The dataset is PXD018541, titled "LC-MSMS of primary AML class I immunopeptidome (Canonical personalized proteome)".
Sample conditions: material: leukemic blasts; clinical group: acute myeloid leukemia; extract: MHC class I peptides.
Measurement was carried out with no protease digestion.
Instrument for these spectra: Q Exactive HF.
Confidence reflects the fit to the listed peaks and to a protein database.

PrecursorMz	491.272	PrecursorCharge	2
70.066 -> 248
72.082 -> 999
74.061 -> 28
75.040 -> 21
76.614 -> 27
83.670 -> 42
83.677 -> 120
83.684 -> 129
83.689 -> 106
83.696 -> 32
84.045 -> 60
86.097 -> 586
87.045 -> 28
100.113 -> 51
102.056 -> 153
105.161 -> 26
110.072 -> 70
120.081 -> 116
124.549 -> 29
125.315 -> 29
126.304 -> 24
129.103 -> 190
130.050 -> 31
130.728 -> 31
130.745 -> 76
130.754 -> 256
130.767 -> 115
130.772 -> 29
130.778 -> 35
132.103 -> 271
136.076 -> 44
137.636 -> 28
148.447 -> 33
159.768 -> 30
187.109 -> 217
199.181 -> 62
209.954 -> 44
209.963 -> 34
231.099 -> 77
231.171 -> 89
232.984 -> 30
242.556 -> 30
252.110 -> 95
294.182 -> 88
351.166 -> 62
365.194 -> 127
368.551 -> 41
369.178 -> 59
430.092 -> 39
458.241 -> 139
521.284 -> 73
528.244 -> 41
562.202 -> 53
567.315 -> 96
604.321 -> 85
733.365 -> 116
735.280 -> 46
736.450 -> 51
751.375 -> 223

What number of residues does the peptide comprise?
9 amino acid residues.

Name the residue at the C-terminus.
Leucine or isoleucine, i.e. L/I.

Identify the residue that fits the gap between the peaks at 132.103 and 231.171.
It works out to 99.068, which fits valine (V) (residue mass 99.068).

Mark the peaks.
* 132.103 = y1
* 231.171 = y2
* 252.110 = b2
* 365.194 = b3
* 521.284 = b5
* 751.375 = b7
* 604.321 = b6-H2O
* 733.365 = b7-H2O
* 231.099 = internal TE
* 72.082 = V immonium
* 74.061 = T immonium
* 84.045 = E-H2O immonium
* 86.097 = L/I immonium
* 102.056 = E immonium
* 110.072 = H immonium

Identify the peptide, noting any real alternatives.
NHIGVTEVL
Confidence in the match: high, 99%

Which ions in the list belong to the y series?
y1 and y2.

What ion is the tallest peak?
The peak at m/z 72.082 is V immonium: the immonium ion of valine.

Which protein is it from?
N-acetylglucosamine-1-phosphotransferase subunits alpha/beta (GNPTAB, Q3T906), residues 868 to 876.

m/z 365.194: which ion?
The signal at m/z 365.194 corresponds to b3, namely the first 3 residues (NHI), charge 1+.